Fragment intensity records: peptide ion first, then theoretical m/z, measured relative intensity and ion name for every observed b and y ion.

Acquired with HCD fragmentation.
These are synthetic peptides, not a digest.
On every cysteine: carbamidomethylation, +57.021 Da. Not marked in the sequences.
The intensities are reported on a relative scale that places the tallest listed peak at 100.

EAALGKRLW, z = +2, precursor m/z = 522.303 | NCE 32
(201.09,21.0) [b2]
(205.10,10.0) [y1]
(272.12,20.0) [b3]
(318.18,3.0) [y2]
(330.20,7.0) [y5 2+]
(363.72,2.0) [b7 2+]
(386.75,20.0) [y6 2+]
(420.26,8.0) [b8 2+]
(422.26,32.0) [y7 2+]
(457.78,15.0) [y8 2+]
(474.28,9.0) [y3]
(602.38,10.0) [y4]
(659.40,100.0) [y5]
(726.43,2.0) [b7]
(772.48,40.0) [y6]
(839.51,3.0) [b8]
(843.52,30.0) [y7]
(914.56,3.0) [y8]

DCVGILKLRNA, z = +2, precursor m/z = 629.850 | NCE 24
(204.10,3.0) [y2]
(276.06,54.0) [b2]
(357.73,1.0) [y6 2+]
(360.20,20.0) [y3]
(375.13,17.0) [b3]
(414.28,2.0) [y7 2+]
(432.15,43.0) [b4]
(442.79,28.0) [y8 2+]
(473.28,35.0) [y4]
(492.32,38.0) [y9 2+]
(528.31,29.0) [b9 2+]
(545.24,29.0) [b5]
(572.34,100.0) [y10 2+]
(585.33,25.0) [b10 2+]
(601.38,45.0) [y5]
(658.32,15.0) [b6]
(714.46,69.0) [y6]
(827.55,13.0) [y7]
(884.57,63.0) [y8]
(899.50,6.0) [b8]
(983.64,17.0) [y9]

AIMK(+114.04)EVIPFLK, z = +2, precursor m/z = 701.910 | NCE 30
(147.11,12.0) [y1]
(185.13,20.0) [b2]
(260.20,12.0) [y2]
(316.17,3.0) [b3]
(407.27,4.0) [y3]
(504.32,100.0) [y4]
(544.33,22.0) [y8 2+]
(558.31,8.0) [b4]
(609.85,76.0) [y9 2+]
(617.40,17.0) [y5]
(666.39,5.0) [y10 2+]
(687.35,7.0) [b5]
(716.47,16.0) [y6]
(786.42,9.0) [b6]
(845.51,43.0) [y7]
(899.50,17.0) [b7]
(1087.65,19.0) [y8]
(1143.62,4.0) [b9]
(1218.69,18.0) [y9]
(1256.71,3.0) [b10]

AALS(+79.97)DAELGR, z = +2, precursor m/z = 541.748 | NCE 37
(143.08,31.0) [b2]
(175.12,16.0) [y1]
(232.14,26.0) [y2]
(256.17,3.0) [b3]
(273.16,1.0) [y5 2+]
(345.22,49.0) [y3]
(474.27,41.0) [y4]
(545.30,100.0) [y5]
(660.33,41.0) [y6]
(827.33,19.0) [y7]

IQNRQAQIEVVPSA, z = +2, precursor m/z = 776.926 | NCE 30
(177.09,5.0) [y2]
(242.15,3.0) [b2]
(274.14,100.0) [y3]
(373.21,9.0) [y4]
(420.23,11.0) [b7 2+]
(476.77,12.0) [b8 2+]
(541.29,40.0) [b9 2+]
(590.83,17.0) [b10 2+]
(640.35,3.0) [b5]
(711.39,5.0) [b6]
(839.45,9.0) [b7]
(952.53,7.0) [b8]
(1081.57,12.0) [b9]
(1180.64,15.0) [b10]
(1279.71,66.0) [b11]

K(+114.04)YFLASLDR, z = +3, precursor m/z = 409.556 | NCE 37
(136.07,21.0) [imm Y]
(175.12,94.0) [y1]
(290.15,33.0) [y2]
(403.23,33.0) [y3]
(406.21,20.0) [b2]
(490.26,100.0) [y4]
(553.28,68.0) [b3]
(561.30,96.0) [y5]
(666.36,7.0) [b4]
(674.38,26.0) [y6]
(821.45,6.0) [y7]

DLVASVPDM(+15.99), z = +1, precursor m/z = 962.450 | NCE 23
(328.19,4.0) [b3]
(378.13,100.0) [y3]
(399.22,5.0) [b4]
(477.20,5.0) [y4]
(486.26,4.0) [b5]
(564.23,3.0) [y5]
(585.32,8.0) [b6]
(635.27,3.0) [y6]